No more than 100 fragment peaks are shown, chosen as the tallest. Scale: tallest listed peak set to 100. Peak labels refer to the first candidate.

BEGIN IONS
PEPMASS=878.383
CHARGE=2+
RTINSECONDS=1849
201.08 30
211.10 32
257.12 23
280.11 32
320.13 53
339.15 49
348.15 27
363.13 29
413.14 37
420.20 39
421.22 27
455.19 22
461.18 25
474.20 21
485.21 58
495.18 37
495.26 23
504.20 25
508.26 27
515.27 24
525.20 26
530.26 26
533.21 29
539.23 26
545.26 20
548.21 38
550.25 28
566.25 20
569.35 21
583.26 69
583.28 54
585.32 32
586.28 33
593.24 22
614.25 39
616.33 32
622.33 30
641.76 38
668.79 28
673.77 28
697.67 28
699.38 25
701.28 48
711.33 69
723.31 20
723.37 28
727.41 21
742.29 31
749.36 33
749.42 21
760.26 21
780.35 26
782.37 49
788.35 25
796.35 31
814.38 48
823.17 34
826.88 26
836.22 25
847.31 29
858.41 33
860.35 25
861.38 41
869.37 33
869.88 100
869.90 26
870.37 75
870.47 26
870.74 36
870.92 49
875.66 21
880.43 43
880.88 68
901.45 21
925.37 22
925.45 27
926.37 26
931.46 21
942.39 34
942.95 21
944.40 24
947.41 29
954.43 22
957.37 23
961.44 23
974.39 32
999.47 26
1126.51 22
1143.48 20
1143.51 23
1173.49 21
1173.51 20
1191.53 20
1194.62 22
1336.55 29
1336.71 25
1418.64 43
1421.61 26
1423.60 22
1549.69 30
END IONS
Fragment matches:
m/z 869.88: prec-NH3²⁺
m/z 711.33: y6
m/z 485.21: b4
m/z 583.28: y5
m/z 320.13: b3-H2O
m/z 782.37: y7
m/z 701.28: b6
m/z 814.38: b7
m/z 1418.64: y12
m/z 614.25: b5
m/z 420.20: y4
m/z 942.39: y8
m/z 869.37: prec-H2O²⁺
m/z 974.39: b8
m/z 796.35: b7-H2O
m/z 1336.55: b11
m/z 668.79: b11²⁺
m/z 348.15: int(AEF)
m/z 926.37: y8-NH3+i
m/z 925.37: y8-NH3
m/z 1423.60: b12
m/z 1173.51: b10
m/z 566.25: y5-NH3
Best candidate: HAEFESLC[+57.0215]AQYSADK (99%)
PTMs: carbamidomethylation on C8
Chemical formula: C75H110N20O27S
Organism: Homo sapiens
Measured neutral mass: 1754.751 Da
Order not fixed by the main ion series: H1-E3, A13-K15

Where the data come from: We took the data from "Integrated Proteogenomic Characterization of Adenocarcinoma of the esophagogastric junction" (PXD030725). The origin of the sample is Homo sapiens. Conditions of this sample: material: esophagogastric junction tissue. The peptides come from proteins digested with trypsin. Instrument | autoflex.